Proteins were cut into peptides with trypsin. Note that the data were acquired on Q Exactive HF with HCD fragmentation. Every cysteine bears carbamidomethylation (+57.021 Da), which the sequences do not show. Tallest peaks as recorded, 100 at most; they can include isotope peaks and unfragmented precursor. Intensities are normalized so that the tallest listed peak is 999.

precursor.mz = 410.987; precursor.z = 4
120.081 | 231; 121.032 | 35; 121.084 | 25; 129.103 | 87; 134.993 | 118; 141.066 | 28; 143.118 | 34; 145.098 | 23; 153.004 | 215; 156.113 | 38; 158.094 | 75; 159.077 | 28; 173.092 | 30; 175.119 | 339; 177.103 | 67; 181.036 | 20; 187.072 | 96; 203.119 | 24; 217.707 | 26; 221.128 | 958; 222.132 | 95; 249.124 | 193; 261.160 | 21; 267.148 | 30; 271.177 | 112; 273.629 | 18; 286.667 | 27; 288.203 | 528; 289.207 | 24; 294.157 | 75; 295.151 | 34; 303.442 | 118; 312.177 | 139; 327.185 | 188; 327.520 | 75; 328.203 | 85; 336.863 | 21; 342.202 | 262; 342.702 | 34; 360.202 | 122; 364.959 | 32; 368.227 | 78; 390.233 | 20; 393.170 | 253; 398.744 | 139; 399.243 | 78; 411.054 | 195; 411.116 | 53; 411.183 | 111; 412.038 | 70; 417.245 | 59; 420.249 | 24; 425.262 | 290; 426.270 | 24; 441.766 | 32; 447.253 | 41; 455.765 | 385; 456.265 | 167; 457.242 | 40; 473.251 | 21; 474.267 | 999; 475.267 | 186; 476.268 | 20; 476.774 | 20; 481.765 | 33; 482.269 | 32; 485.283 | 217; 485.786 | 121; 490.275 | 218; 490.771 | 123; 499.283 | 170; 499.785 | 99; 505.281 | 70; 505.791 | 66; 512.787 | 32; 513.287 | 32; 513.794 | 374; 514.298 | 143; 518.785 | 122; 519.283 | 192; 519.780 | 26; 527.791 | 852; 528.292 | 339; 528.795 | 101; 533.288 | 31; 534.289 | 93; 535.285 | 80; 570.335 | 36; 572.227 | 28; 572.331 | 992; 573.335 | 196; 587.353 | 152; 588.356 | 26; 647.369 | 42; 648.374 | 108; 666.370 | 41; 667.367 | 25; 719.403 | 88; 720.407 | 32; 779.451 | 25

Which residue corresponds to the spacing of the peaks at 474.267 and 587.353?
Here the gap is 113.086, a match for leucine or isoleucine (L/I) with its residue mass of 113.084.

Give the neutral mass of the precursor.
Result 1639.919 Da; calc: (m/z − 1.00728) × 4.

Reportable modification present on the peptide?
No, nothing to report.

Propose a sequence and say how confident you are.
RRIQELNSGIGELR (almost certain)

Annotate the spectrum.
175.119 (y1); 288.203 (y2); 417.245 (y3); 474.267 (y4); 587.353 (y5); 342.202 (b5^2); 398.744 (b6^2); 455.765 (b7^2); 499.283 (b8^2); 527.791 (b9^2); 158.094 (y1-NH3); 271.177 (y2-NH3); 457.242 (y4-NH3); 535.285 (y10-H2O^2); 666.370 (b5-NH3); 779.451 (b6-NH3); 390.233 (b6-NH3^2); 447.253 (b7-NH3^2); 490.275 (b8-H2O^2); 518.785 (b9-H2O^2); 519.283 (b9-NH3^2); 159.077 (int(GE-CO)); 187.072 (int(GE)); 289.207 (y2 iso1); 342.702 (b5^2 iso1); 399.243 (b6^2 iso1); 456.265 (b7^2 iso1); 475.267 (y4 iso1); 476.268 (y4 iso2); 499.785 (b8^2 iso1); 519.780 (b9-NH3^2 iso1); 528.292 (b9^2 iso1); 528.795 (b9^2 iso2); 588.356 (y5 iso1); 667.367 (b5-NH3 iso1)

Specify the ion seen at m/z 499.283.
The ion observed at m/z 499.283 is b8^2. It represents the first 8 residues (RRIQELNS), charge 2+.

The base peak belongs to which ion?
The identity of the m/z 474.267 peak is y4: the last 4 residues (GELR), charge 1+.

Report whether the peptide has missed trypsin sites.
Cleavage was missed after R1 and R2, for a total of 2.